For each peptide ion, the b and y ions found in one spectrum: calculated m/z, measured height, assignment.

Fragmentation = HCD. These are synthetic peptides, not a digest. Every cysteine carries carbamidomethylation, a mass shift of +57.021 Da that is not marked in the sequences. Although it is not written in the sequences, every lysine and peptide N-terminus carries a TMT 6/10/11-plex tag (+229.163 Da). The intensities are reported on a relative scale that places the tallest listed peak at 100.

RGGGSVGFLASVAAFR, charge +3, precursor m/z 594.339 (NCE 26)
175.119:10 "y1"
372.222:9 "b6^2"
393.224:8 "y3"
400.732:8 "b7^2"
464.262:32 "y4"
474.267:47 "b8^2"
530.809:94 "b9^2"
563.330:17 "y5"
566.327:74 "b10^2"
609.843:32 "b11^2"
650.362:71 "y6"
659.377:19 "b12^2"
694.896:19 "b13^2"
721.399:100 "y7"
730.415:19 "b14^2"
743.436:6 "b6"
800.458:13 "b7"
803.949:11 "b15^2"
834.483:31 "y8"
947.526:23 "b8"
981.552:6 "y9"
1038.573:12 "y10"
1060.610:11 "b9"

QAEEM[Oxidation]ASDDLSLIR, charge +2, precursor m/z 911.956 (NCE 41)
175.119:100 "y1"
288.203:16 "y2"
358.229:73 "b1"
429.266:38 "b2"
488.319:10 "y4"
558.308:56 "b3"
601.403:93 "y5"
687.351:39 "b4"
716.430:54 "y6"
831.457:9 "y7"
834.386:5 "b5"
905.424:3 "b6"
918.489:9 "y8"
989.526:18 "y9"
1222.510:4 "b9"

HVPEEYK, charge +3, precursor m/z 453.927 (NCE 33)
184.118:3 "b1^2"
233.652:4 "b2^2"
270.173:4 "y2^2"
282.179:6 "b3^2"
346.700:20 "b4^2"
367.229:79 "b1"
376.276:47 "y1"
411.221:12 "b5^2"
447.742:35 "y5^2"
466.298:100 "b2"
539.339:52 "y2"
668.382:43 "y3"
692.393:7 "b4"
797.424:25 "y4"
821.435:5 "b5"
894.477:7 "y5"

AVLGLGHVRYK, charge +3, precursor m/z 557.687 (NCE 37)
301.207:70 "b1"
348.224:10 "y3^2"
376.276:90 "y1"
397.758:20 "y4^2"
400.276:60 "b2"
439.276:80 "b7^2"
466.287:10 "y5^2"
488.811:20 "b8^2"
494.798:10 "y6^2"
513.360:30 "b3"
539.339:90 "y2"
551.340:20 "y7^2"
566.861:40 "b9^2"
570.381:60 "b4"
579.851:50 "y8^2"
636.393:70 "y9^2"
648.393:10 "b10^2"
683.465:30 "b5"
685.927:80 "y10^2"
740.487:100 "b6"
988.589:10 "y6"
1158.694:10 "y8"

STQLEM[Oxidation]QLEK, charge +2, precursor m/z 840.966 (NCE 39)
317.202:51 "b1"
376.276:100 "y1"
418.250:37 "b2"
505.318:43 "y2"
546.308:84 "b3"
618.402:30 "y3"
659.393:46 "b4"
746.461:18 "y4"
788.435:59 "b5"
893.496:2 "y5"
935.471:2 "b6"
1022.539:2 "y6"
1063.529:3 "b7"
1135.623:1 "y7"
1176.613:1 "b8"
1305.656:1 "b9"

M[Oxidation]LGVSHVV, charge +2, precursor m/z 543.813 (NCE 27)
217.155:5 "y2"
354.214:5 "y3"
435.739:100 "b6^2"
441.246:2 "y4"
485.273:72 "b7^2"
646.380:6 "b4"
733.412:15 "b5"
870.471:6 "b6"

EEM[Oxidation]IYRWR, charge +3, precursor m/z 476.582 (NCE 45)
175.119:61 "y1"
259.153:2 "y3^2"
340.685:6 "y4^2"
359.213:63 "b1"
361.198:30 "y2"
397.227:7 "y5^2"
488.255:100 "b2"
517.299:3 "y3"
627.313:1 "b7^2"
635.291:4 "b3"
680.363:3 "y4"
793.447:1 "y5"

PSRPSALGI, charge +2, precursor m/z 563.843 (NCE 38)
132.102:33 "y1"
189.123:90 "y2"
302.207:16 "y3"
334.208:5 "b4^2"
377.724:24 "b5^2"
413.243:62 "b6^2"
469.785:81 "b7^2"
498.295:100 "b8^2"
557.329:30 "y6"
570.356:27 "b3"
713.430:10 "y7"
754.441:6 "b5"
800.462:16 "y8"
825.478:16 "b6"
938.562:16 "b7"
995.584:14 "b8"

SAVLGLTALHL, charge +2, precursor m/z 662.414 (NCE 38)
269.161:100 "y2"
317.202:4 "b1"
382.245:8 "y3"
388.239:13 "b2"
453.282:3 "y4"
487.308:32 "b3"
554.330:3 "y5"
596.866:7 "b10^2"
600.392:31 "b4"
657.413:48 "b5"
724.435:1 "y7"
770.497:33 "b6"
837.519:1 "y8"
871.545:33 "b7"
942.582:43 "b8"
1055.666:27 "b9"

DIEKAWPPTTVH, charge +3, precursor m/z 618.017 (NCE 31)
156.077:100 "y1"
255.145:11 "y2"
345.197:6 "b1"
356.193:3 "y3"
458.281:2 "b2"
472.794:3 "b4^2"
508.313:13 "b5^2"
601.353:72 "b6^2"
649.879:9 "b7^2"
651.346:11 "y6"
748.929:10 "b9^2"
754.427:2 "y11^2"
799.453:23 "b10^2"
848.987:21 "b11^2"
1015.619:4 "b5"
1201.698:10 "b6"

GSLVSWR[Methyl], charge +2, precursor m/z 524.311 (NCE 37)
189.135:93 "y1"
287.192:10 "b1"
374.224:19 "b2"
375.214:8 "y2"
462.246:10 "y3"
487.308:56 "b3"
561.314:9 "y4"
586.376:67 "b4"
673.408:100 "b5"
674.398:29 "y5"
761.430:11 "y6"
859.488:13 "b6"

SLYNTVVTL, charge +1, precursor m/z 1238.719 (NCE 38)
233.150:1 "y2"
317.202:84 "b1"
430.286:80 "b2"
593.350:66 "b3"
707.393:99 "b4"
808.440:100 "b5"
907.509:40 "b6"
1006.577:12 "b7"